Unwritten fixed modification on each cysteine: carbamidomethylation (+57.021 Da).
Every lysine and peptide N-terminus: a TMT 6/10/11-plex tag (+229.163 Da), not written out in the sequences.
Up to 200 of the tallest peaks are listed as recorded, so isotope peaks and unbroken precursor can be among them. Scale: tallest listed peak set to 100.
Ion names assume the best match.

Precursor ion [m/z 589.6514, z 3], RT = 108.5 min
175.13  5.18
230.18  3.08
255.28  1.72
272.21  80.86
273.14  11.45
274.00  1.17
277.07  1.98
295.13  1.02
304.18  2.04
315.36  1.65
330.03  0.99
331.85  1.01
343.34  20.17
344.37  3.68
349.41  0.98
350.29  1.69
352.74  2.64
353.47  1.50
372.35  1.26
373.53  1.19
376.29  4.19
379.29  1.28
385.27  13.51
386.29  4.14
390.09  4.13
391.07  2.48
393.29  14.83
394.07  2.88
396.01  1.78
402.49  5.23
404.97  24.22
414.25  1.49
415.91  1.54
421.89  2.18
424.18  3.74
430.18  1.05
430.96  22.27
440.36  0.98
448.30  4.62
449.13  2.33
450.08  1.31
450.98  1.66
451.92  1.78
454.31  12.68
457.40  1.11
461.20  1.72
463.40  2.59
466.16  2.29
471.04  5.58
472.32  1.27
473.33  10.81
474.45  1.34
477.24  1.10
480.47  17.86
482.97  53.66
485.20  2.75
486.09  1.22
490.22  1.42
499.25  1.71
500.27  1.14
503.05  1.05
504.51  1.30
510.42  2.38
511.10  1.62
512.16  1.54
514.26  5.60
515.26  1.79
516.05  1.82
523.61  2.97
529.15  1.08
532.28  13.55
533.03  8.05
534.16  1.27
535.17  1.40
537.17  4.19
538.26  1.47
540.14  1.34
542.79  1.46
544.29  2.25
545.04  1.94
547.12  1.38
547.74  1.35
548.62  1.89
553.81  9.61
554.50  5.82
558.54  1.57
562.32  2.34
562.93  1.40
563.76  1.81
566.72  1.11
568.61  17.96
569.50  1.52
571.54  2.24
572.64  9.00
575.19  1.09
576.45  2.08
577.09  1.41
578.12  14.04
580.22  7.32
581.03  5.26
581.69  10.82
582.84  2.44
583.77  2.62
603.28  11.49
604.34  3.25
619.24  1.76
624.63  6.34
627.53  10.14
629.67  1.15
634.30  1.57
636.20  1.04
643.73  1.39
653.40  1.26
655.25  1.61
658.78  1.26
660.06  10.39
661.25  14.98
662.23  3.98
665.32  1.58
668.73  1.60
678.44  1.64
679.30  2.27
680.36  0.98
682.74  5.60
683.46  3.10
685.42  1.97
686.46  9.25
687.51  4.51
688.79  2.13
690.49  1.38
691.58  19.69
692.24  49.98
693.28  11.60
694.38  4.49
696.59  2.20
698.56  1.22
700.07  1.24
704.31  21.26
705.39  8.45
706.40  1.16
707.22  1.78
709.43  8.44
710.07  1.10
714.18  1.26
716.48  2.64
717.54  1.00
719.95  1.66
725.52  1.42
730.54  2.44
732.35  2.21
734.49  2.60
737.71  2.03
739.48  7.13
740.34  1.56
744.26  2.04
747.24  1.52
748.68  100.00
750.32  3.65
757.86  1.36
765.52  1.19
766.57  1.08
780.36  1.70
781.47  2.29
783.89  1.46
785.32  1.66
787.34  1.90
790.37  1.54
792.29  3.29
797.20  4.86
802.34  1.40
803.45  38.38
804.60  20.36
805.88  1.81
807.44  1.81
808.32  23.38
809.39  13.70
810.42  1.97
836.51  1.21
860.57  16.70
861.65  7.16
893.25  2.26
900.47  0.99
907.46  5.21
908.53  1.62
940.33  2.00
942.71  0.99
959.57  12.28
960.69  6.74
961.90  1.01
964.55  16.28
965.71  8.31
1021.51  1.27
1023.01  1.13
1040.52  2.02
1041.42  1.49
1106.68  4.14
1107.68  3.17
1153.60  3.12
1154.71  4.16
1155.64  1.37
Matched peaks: 175.13 y1, 272.21 y2, 385.27 y3, 514.26 y4, 661.25 y5, 808.32 y6, 404.97 y6^2+, 907.46 y7, 454.31 y7^2+, 964.55 y8, 482.97 y8^2+, 532.28 y9^2+, 343.34 b1, 603.28 b3, 803.45 b5, 860.57 b6, 430.96 b6^2+, 959.57 b7, 480.47 b7^2+, 1106.68 b8, 553.81 b8^2+, 627.53 b9^2+, 692.24 b10^2+, 748.68 b11^2+, 686.46 b4-H2O, 386.29 y3 13C, 515.26 y4 13C, 604.34 b3 13C, 662.23 y5 13C, 687.51 b4-H2O 13C, 804.60 b5 13C, 809.39 y6 13C, 861.65 b6 13C, 908.53 y7 13C, 960.69 b7 13C, 965.71 y8 13C, 1107.68 b8 13C
What it could be:
1. IPYTVGVM[+15.9949]M[+15.9949]ELPR, probability 0.99
PTMs: oxidation on M8 and oxidation on M9; Formula: C76[13C]4H132N17[15N]O22S2; Mass error: +0.8 ppm; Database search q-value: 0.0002

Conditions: The sample was obtained from Paratrimastix pyriformis. Sample conditions: material: cells; tmt channels: differential centrifugation subcellular fractions (LOPIT). Protease: trypsin. Instrument: Orbitrap Fusion; fragmentation: CID. Fragment masses are of low resolution, good to about 0.5 m/z.